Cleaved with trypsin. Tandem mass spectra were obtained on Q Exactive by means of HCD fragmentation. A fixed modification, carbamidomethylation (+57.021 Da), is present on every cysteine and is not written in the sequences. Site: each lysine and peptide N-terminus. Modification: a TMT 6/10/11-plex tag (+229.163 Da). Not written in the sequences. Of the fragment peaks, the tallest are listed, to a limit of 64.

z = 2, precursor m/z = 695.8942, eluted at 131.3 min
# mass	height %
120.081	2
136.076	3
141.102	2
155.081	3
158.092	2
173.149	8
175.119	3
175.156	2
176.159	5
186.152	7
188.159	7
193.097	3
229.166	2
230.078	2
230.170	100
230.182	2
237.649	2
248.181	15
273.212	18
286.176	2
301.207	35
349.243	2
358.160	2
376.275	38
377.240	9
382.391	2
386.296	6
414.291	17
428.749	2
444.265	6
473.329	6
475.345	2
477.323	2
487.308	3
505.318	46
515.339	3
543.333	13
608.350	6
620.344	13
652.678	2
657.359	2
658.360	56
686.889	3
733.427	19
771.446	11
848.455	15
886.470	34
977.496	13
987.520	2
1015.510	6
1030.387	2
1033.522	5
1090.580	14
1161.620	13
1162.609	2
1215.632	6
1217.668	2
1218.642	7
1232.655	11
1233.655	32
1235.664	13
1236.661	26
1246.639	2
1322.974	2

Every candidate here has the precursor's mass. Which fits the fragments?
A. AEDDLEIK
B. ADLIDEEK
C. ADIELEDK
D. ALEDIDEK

D. b and y ions that find a matching peak: 4 for A, 6 for B, 8 for C and 14 for D.

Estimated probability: 99%
What each peak is: 376.28 [y1], 505.32 [y2], 620.34 [y3], 733.43 [y4], 848.46 [y5], 977.50 [y6], 1090.58 [y7], 301.21 [b1], 414.29 [b2], 543.33 [b3], 658.36 [b4], 771.45 [b5], 886.47 [b6], 1015.51 [b7], 487.31 [y2-H2O], 273.21 [a1], 386.30 [a2], 515.34 [a3], 987.52 [a7], 686.89 [precursor-H2O^2], 358.16 [LED internal], 230.17 [cleaved tag]